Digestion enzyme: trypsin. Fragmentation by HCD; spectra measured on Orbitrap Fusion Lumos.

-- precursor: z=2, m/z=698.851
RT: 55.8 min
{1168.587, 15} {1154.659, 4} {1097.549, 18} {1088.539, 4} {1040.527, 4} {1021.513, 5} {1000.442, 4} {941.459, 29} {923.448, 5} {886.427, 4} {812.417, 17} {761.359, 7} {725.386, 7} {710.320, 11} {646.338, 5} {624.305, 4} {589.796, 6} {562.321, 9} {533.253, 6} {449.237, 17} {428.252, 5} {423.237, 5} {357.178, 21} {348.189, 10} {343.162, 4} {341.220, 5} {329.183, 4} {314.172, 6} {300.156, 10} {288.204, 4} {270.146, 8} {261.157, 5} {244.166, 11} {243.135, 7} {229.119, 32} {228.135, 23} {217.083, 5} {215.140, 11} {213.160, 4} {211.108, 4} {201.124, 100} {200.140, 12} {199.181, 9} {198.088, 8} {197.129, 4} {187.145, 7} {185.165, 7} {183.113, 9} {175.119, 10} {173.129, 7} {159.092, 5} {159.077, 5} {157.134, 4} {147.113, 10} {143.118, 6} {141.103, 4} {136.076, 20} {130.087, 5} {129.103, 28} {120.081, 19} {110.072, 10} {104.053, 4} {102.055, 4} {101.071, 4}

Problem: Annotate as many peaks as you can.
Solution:
immonium E	102.055
y1-H2O+	129.103
y1-NH3+	130.087
immonium Y	136.076
y1+	147.113
int(LT-CO)	187.145
int(LT-H2O)	197.129
a2+	201.124
b2-H2O+	211.108
int(LT)	215.140
int(ES)	217.083
int(AGV)	228.135
b2+	229.119
y2+	261.157
b3+	300.156
a4+	329.183
int(IAGV)	341.220
y3+	348.189
b4+	357.178
y4+	449.237
y5+	562.321
y6+	725.386
y7+	812.417
y8-H2O+	923.448
y8+	941.459
y9+	1040.527
y10+	1097.549
y11+	1168.587

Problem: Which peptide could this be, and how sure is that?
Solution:
1. DIAGVESYLTSNK (confident)

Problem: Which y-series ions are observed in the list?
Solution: y1, y2, y3, y4, y5, y6, y7, y8, y9, y10 and y11.

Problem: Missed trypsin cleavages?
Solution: Zero missed sites.

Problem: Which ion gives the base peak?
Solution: Ion: a2+. m/z: 201.124. Corresponds to the first 2 residues (DI), charge 1+, minus CO.

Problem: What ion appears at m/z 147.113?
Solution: m/z 147.113 is assigned as y1+, that is, the last residue (K), charge 1+.